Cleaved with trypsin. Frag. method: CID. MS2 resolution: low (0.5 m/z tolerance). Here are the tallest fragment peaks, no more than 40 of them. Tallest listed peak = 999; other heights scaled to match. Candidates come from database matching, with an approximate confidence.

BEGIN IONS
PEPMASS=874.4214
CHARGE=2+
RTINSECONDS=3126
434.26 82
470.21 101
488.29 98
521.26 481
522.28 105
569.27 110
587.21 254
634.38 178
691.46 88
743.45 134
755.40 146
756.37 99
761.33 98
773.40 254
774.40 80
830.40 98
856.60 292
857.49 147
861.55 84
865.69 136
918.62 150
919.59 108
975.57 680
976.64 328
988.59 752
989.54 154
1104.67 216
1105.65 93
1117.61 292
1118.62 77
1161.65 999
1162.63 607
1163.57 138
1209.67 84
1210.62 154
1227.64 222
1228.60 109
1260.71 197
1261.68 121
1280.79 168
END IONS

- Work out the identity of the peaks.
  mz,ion
434.26,y(4)
521.26,y(5) +S
634.38,y(6) +L
861.55,y(8) +NL
918.62,y(9) +G
975.57,y(10) +G
1104.67,y(11) +E
1161.65,y(12) +G
1260.71,y(13) +V
488.29,b(5)
587.21,b(6) +V
773.40,b(8) +GE
830.40,b(9) +G
1227.64,b(13)
470.21,b(5)-H2O
569.27,b(6)-H2O
755.40,b(8)-H2O
1209.67,b(13)-H2O
1210.62,b(13)-NH3
865.69,precursor-H2O^2
522.28,y(5)+i
774.40,b(8)+i
919.59,y(9)+i
976.64,y(10)+i
1105.65,y(11)+i
1162.63,y(12)+i
1228.60,b(13)+i
1261.68,y(13)+i

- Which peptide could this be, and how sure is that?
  {"GLDSDVGEGGNLLSTGEK": "firm"}